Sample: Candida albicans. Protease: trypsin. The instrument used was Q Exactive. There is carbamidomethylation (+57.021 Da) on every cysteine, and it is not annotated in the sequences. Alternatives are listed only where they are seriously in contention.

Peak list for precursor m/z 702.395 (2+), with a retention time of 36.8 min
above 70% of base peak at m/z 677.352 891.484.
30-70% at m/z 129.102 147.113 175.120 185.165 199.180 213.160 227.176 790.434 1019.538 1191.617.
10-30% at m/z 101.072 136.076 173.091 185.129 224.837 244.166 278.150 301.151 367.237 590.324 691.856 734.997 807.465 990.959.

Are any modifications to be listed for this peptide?
Negative.

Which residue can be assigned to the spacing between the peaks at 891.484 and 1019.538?
Between the peaks lies a gap of 128.054, matching glutamine (Q), for which the residue mass is 128.059.

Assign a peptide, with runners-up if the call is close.
IVTAQTISGTGSLR
Confidence: 99%
Could also be: none found

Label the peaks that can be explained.
173.091 -> int(TA), 175.120 -> y1, 185.165 -> a2, 213.160 -> b2, 301.151 -> int(TAQ), 367.237 -> b4-H2O, 590.324 -> y6, 677.352 -> y7, 790.434 -> y8, 891.484 -> y9, 1019.538 -> y10, 1191.617 -> y12

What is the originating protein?
Aspartate transaminase (AAT1, A0A1D8PHC9), residues 129 to 142.